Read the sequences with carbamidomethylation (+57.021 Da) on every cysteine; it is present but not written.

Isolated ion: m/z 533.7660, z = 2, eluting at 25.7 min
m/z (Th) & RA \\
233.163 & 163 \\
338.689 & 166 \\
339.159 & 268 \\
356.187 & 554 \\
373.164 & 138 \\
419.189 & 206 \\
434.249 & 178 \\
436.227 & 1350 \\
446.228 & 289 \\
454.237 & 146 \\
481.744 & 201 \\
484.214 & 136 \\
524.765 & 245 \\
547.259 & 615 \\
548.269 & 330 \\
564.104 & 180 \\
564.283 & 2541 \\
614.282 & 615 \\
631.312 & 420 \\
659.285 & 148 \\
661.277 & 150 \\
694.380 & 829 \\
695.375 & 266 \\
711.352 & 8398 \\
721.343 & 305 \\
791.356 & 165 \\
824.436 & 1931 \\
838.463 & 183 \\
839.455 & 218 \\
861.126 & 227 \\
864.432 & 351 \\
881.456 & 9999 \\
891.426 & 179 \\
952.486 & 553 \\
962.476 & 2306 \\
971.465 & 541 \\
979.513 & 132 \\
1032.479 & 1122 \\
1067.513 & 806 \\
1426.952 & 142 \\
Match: NAGLFQGGFR
Confidence in the match: near certain, 99%
Elemental formula: C48H71N15O13
Calculated mass: 1065.5356 Da
Error: -17.0 ppm
Bonds covered: 6 of 9
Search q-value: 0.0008
Species: Periconia digitata
Observed mass: 1065.517 Da
Peptide ends: one end was not made by the enzyme
Order taken from the database: G7-R10
Fragment matches: [(881.456, "y8"), (711.352, "y6"), (564.283, "y5"), (824.436, "y7"), (436.227, "y4"), (614.282, "b6-NH3"), (547.259, "y5-NH3"), (356.187, "b4"), (952.486, "y9"), (631.312, "b6"), (864.432, "y8-NH3"), (339.159, "b4-NH3"), (524.765, "prec-H2O++")]

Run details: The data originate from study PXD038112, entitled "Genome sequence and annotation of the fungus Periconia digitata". Organism of origin: Periconia digitata. The sample: strain: Y3 (CNCM I-4278); material: mycelium. The enzyme used for digestion was trypsin. Instrument | timsTOF Pro.